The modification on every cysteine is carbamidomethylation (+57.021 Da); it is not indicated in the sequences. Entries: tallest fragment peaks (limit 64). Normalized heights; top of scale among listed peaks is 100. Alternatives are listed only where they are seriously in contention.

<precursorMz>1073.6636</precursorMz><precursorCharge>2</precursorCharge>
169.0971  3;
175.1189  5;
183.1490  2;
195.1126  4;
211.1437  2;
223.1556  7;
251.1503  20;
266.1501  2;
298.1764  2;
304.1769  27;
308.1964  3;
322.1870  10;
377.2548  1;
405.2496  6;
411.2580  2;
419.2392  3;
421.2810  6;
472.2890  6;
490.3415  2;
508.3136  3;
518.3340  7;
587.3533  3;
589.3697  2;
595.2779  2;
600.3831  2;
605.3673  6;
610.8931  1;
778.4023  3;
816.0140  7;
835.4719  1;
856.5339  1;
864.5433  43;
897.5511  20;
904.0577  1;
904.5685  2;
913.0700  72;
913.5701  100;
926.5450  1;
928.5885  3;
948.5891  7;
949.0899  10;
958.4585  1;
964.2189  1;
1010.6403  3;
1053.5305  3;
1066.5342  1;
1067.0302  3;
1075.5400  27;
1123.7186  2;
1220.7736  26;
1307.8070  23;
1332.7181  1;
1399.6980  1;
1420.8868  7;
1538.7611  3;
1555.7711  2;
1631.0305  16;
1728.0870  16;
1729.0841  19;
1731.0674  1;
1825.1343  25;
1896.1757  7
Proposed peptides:
  HLAPPPLLSPLLPSIKPTVR | very strong
Mods: none | Monoisotopic mass: 2145.3038 Da | Mass error: +4.1 ppm | Intensity explained: 89% | Bonds covered: 13 of 19 | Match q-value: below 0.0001 | Source protein: Mediator of DNA damage checkpoint protein 1 (MDC1, Q14676) | Position in protein: 1060-1079 | Taxon: Homo sapiens
What each peak is: 169.0971 (internal AP), 175.1189 (y1), 183.1490 (internal PL-28), 195.1126 (internal PP), 211.1437 (internal PL), 223.1556 (a2), 251.1503 (b2), 266.1501 (internal APP), 298.1764 (internal LSP), 304.1769 (b3-18), 308.1964 (internal PPL), 322.1870 (b3), 405.2496 (internal PPPL), 411.2580 (internal PLLS), 419.2392 (b4), 421.2810 (internal PPLL), 472.2890 (y4), 508.3136 (internal PPLLS), 518.3340 (internal PPPLL), 600.3831 (y5), 605.3673 (internal PPPLLS), 610.8931 (y11(2+)), 816.0140 (y15(2+)), 864.5433 (y16(2+)), 897.5511 (y8), 904.0577 (y17-18(2+)), 913.0700 (y17(2+)), 913.5701 (y17(2+)+i), 926.5450 (b9), 948.5891 (y18(2+)), 949.0899 (y18(2+)+i), 1010.6403 (y9), 1123.7186 (y10), 1220.7736 (y11), 1307.8070 (y12), 1420.8868 (y13), 1631.0305 (y15), 1728.0870 (y16), 1729.0841 (y16+i), 1825.1343 (y17), 1896.1757 (y18)

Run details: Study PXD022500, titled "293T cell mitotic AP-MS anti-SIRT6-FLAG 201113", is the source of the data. In terms of species, the sample is from Homo sapiens. The sample: strain: HEK293T; material: cells; treatment: paclitaxel (mitotic arrest); time: mitosis; medium: DMEM with 10% fetal bovine serum; extract: anti-FLAG immunoprecipitation, in-gel digest. Proteolysis was carried out with trypsin. Measured on Q Exactive HF (HCD).